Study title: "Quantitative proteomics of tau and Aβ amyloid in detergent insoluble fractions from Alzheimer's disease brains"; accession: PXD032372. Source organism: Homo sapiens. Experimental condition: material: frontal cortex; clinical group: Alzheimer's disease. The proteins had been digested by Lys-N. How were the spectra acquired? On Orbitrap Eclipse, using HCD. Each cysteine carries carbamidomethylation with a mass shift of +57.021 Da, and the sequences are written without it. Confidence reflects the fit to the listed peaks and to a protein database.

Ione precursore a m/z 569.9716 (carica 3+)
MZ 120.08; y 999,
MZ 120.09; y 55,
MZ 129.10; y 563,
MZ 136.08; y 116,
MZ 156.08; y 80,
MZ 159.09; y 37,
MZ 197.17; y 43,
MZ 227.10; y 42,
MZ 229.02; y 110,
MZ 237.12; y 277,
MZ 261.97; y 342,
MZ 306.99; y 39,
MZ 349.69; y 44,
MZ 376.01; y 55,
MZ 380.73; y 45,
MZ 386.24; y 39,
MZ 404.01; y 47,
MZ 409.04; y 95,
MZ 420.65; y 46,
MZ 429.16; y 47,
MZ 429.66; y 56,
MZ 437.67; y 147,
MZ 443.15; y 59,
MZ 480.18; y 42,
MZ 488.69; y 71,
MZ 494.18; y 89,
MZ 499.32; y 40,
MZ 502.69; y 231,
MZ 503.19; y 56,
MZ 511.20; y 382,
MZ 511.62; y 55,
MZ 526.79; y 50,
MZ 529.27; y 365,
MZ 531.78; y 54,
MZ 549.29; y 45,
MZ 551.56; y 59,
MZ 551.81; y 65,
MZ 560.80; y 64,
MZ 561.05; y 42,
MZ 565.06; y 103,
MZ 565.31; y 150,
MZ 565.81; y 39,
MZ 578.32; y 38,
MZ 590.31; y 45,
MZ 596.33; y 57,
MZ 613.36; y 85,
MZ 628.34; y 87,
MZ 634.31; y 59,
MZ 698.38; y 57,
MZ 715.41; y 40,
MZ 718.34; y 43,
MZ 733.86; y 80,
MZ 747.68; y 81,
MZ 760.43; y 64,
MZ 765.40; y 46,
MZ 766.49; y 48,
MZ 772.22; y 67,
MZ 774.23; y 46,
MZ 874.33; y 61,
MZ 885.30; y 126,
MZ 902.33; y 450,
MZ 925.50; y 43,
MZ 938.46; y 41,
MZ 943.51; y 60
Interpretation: KIGSLDN[Deamidated]ITHVPGGGNK
Conf.: fairly high, 85%
Other candidates: something unlisted, very low, 15%
Elemental formula: C73H122N22O25 | Theoretical neutral mass: 1706.8951 Da | Mass error: -1.3 ppm | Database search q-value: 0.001 | Protein match: Microtubule-associated protein tau (MAPT, P10636) | Organism: Homo sapiens | Measured neutral mass: 1706.893 Da
Peak labels: y(1)-18 = 129.10 | y(6) = 529.27 | y(7) = 628.34 | y(15)(2+) = 733.86 | b(9) = 943.51 | b(6)-18 = 596.33 | b(10)-18(2+) = 531.78 | y(8) = 765.40 | b(11)(2+) = 590.31 | b(9)-18 = 925.50 | b(5) = 499.32 | b(4) = 386.24